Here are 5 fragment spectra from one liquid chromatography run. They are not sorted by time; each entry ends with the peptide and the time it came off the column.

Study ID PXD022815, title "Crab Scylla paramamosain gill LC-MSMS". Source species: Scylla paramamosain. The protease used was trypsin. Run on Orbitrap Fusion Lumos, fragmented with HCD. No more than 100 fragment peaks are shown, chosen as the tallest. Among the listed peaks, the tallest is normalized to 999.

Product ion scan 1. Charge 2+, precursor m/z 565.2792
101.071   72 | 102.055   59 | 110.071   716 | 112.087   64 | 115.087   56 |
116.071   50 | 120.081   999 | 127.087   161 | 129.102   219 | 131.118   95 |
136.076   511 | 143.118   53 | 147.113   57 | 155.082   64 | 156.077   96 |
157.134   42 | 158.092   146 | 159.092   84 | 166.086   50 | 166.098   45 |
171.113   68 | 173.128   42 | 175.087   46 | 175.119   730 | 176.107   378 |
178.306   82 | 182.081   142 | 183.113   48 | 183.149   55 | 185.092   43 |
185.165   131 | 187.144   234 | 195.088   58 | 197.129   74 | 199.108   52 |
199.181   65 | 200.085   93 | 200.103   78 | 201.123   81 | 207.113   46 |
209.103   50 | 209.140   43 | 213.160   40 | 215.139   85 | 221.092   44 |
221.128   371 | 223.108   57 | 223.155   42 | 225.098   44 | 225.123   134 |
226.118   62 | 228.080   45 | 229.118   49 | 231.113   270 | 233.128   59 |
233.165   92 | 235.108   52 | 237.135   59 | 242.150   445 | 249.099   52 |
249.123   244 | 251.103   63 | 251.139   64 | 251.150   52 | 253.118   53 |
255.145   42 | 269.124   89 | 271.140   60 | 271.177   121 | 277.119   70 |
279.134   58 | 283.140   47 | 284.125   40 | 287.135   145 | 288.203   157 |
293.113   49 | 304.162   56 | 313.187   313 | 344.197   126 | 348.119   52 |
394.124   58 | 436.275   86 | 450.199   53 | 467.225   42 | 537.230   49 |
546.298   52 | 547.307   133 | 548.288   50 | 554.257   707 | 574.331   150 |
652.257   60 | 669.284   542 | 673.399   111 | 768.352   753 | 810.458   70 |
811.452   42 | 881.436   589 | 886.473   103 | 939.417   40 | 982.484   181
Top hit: FTIVDSYER
Confidence: near certain
Other candidates: none close
Fragment annotation:
120.081: imm. F
768.352: y6
175.119: y1
554.257: y4
881.436: y7
669.284: y5
136.076: imm. Y
221.128: a2
231.113: b2-H2O
249.123: b2
187.144: int(TI-CO)
982.484: y8
158.092: y1-NH3
287.135: y2-NH3
185.165: int(IV-CO)
344.197: b3-H2O
215.139: int(TI)
197.129: int(TI-H2O)
112.087: imm. R-NH3
251.103: int(SY)
652.257: y5-NH3
102.055: imm. E
223.108: int(SY-CO)
304.162: y2
450.199: y3-NH3
293.113: int(YE)
537.230: y4-NH3
467.225: y3
213.160: int(IV)
tR = 30.2 min

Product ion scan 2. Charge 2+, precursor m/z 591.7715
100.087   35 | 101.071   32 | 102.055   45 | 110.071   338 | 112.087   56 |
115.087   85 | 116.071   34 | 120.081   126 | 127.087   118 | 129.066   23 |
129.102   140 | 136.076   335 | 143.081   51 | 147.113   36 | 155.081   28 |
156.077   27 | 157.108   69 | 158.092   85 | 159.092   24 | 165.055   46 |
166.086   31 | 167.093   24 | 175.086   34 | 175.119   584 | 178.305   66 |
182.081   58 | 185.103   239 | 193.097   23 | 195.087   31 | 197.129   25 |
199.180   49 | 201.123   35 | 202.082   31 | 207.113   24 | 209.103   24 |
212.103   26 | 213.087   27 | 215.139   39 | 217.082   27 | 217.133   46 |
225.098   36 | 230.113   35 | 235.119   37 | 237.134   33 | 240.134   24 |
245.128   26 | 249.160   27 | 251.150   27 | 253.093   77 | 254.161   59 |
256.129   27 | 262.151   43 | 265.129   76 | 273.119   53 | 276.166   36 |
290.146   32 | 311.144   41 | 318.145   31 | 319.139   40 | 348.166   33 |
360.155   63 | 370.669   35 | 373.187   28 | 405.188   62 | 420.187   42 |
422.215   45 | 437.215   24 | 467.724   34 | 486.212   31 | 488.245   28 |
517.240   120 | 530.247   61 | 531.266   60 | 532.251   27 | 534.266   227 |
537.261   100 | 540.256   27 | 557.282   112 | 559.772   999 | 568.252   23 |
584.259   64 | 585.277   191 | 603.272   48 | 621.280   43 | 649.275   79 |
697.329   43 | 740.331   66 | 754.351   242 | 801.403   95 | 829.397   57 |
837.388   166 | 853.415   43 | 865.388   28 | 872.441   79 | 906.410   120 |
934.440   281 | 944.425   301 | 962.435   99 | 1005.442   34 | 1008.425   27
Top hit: (fo)-RPM(ox)GYPFDR
Confidence: very likely
Other candidates: none close
Fragment annotation:
559.772: parent-CH4SO^2
175.119: y1
136.076: imm. Y
944.425: b8-CH4SO
934.440: y8-CH4SO
754.351: y6
185.103: b1
534.266: y4
585.277: b5-CH4SO
837.388: y7-CH4SO
120.081: imm. F
517.240: y4-NH3
158.092: y1-NH3
649.275: b5
265.129: b2-NH3
157.108: a1
360.155: int(PFD)
254.161: a2
829.397: b7-CH4SO
112.087: imm. R-NH3
273.119: y2-NH3
422.215: b4-CH4SO
697.329: y5
621.280: a5
420.187: y3-NH3
290.146: y2
318.145: int(GYP)
486.212: b4
1008.425: b8
437.215: y3
tR = 23.6 min

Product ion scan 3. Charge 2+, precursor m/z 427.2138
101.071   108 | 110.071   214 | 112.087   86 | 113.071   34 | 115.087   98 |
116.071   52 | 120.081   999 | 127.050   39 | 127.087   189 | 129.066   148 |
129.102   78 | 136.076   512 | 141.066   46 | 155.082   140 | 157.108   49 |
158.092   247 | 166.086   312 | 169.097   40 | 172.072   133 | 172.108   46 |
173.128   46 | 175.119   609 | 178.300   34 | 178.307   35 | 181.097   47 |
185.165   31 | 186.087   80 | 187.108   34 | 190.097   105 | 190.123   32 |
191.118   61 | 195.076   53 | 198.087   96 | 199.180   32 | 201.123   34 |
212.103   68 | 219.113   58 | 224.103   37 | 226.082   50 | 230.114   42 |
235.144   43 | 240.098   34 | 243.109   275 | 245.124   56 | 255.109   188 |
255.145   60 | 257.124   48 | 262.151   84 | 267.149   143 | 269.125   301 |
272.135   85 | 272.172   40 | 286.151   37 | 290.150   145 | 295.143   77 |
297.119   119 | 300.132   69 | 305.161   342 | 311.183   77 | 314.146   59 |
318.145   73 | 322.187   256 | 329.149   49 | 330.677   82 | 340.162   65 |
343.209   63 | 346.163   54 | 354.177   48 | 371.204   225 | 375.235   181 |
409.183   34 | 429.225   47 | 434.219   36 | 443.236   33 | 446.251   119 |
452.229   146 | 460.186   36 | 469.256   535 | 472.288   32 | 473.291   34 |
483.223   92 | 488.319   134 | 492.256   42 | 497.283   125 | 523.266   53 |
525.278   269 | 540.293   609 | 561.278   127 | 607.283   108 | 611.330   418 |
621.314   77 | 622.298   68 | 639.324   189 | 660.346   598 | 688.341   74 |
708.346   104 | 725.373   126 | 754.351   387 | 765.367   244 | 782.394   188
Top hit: VDRPGYF
Confidence: very likely
Other candidates: none close
Fragment annotation:
120.081: imm. F
660.346: a6
136.076: imm. Y
754.351: y6
166.086: y1
525.278: b5
371.204: b3
639.324: y5
497.283: a5
483.223: y4
112.087: imm. R-NH3
311.183: int(RPG)
688.341: b6
318.145: int(PGY)
622.298: y5-NH3
343.209: a3
329.149: y2
354.177: b3-NH3
187.108: a2
tR = 21.2 min

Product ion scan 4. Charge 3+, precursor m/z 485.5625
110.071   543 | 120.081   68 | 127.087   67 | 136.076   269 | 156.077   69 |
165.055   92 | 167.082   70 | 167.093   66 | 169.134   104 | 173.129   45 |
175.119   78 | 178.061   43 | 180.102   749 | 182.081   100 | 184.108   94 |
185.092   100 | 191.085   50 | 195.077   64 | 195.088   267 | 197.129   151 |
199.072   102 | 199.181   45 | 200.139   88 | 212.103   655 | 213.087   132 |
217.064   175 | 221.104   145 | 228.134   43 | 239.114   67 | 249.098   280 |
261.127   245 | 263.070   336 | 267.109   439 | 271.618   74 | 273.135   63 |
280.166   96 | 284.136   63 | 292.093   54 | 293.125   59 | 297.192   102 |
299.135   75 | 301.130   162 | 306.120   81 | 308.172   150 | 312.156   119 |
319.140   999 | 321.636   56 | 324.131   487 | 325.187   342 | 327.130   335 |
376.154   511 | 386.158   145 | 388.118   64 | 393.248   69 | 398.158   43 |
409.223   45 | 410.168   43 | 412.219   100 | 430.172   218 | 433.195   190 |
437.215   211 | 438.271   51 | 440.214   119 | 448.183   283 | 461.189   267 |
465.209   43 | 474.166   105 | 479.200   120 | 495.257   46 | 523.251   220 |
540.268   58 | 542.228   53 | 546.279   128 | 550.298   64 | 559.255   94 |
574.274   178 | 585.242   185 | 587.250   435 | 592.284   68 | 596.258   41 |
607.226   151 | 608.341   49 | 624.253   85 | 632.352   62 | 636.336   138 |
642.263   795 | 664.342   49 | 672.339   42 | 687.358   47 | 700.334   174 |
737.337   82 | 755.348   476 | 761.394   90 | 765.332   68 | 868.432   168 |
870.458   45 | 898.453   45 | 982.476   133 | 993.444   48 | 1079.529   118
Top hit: IM(ox)DPNIIGHEHY
Confidence: near certain
Other candidates: none close
Fragment annotation:
319.140: y2
642.263: y5
110.071: imm. H
376.154: b3
324.131: int(GHE)
755.348: y6
587.250: b5
325.187: int(PNI)
327.130: int(DPN)
448.183: y3
136.076: imm. Y
461.189: int(GHEH)
261.127: b2
523.251: b5-CH4SO
430.172: y3-H2O
437.215: int(IGHE)
585.242: y4
700.334: b6
868.432: y7
301.130: y2-H2O
197.129: b2-CH4SO
308.172: int(IGH)
636.336: b6-CH4SO
982.476: y8
440.214: int(DPNI)
312.156: b3-CH4SO
1079.529: y9
474.166: int(M(ox)DPN)
182.081: y1
559.255: a5
624.253: y5-H2O
737.337: y6-H2O
306.120: int(GHE-H2O)
632.352: int(PNIIGH)
293.125: y4^2
540.268: y9^2
321.636: y5^2
438.271: int(PNII)
672.339: a6
tR = 22.6 min

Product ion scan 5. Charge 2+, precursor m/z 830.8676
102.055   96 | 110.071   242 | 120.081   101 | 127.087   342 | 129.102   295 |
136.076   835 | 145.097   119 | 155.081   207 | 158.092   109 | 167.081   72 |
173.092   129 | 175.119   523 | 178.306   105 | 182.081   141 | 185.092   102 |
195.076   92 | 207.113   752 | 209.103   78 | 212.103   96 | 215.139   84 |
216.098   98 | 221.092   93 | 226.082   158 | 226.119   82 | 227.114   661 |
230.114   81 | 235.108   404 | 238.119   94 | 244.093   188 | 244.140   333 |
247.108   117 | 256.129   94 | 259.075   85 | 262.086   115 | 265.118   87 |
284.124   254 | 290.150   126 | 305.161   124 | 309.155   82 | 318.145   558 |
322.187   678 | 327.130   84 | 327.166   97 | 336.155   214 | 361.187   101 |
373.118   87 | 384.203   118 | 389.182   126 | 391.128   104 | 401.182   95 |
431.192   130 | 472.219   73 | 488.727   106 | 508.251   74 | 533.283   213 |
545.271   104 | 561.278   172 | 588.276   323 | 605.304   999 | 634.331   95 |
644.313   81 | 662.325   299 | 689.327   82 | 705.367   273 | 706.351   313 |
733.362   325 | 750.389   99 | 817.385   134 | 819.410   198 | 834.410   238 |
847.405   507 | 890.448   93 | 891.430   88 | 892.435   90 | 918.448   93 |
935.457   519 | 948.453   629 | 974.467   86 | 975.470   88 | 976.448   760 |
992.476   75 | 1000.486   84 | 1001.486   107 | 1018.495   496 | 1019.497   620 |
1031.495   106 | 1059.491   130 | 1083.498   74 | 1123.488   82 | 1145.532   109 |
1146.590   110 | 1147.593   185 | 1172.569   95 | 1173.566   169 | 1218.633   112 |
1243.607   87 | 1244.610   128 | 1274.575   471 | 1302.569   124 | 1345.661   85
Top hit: SRPGYTANEM(ox)NELY
Confidence: near certain
Other candidates: none close
Fragment annotation:
136.076: imm. Y
976.448: b9
227.114: b2-NH3
948.453: a9
318.145: int(PGY)
847.405: b8
244.140: b2
733.362: b7
662.325: b6
705.367: a7
336.155: int(YTA)
533.283: a5
819.410: a8
561.278: b5
182.081: y1
1059.491: b10-CH4SO
1302.569: b12-CH4SO
488.727: b9^2
391.128: int(NEM(ox))
102.055: imm. E
634.331: a6
373.118: int(NEM(ox)-H2O)
1123.488: b10
644.313: b6-H2O
tR = 21.5 min